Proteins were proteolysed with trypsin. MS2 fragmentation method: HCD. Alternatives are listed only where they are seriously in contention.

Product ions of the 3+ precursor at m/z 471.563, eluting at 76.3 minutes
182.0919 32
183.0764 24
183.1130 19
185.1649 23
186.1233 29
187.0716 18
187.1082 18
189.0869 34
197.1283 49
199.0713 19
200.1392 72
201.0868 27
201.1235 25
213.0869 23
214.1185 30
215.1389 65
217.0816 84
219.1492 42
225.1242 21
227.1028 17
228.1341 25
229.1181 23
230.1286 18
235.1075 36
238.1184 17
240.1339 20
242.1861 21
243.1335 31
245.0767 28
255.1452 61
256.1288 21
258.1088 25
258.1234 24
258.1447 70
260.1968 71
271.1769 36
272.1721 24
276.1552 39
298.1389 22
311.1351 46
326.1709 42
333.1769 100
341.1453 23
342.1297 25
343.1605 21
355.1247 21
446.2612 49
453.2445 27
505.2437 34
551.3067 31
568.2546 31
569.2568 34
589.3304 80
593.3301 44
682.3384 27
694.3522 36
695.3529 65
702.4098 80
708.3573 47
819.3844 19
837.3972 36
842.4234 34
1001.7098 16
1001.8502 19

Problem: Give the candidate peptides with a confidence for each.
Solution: M[Oxidation]KQTAEDFLGEK
P(correct): 0.99

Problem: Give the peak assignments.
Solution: 258.1447 -> y2-H2O; 276.1552 -> y2; 333.1769 -> y3; 446.2612 -> y4; 505.2437 -> b4; 593.3301 -> y5; 708.3573 -> y6; 819.3844 -> y7-H2O; 837.3972 -> y7

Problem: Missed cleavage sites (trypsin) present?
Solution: 1, on the C-terminal side of K2.

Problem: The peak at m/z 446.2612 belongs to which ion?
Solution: At m/z 446.2612 the ion is y4, which denotes the last 4 residues (LGEK), charge 1+.

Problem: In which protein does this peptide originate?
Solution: Chaperone protein DnaK (dnaK, Q8KEP3), residues 120 to 131.

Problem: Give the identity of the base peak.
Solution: The peak at m/z 333.1769 is the ion y3, which here means the last 3 residues (GEK), charge 1+.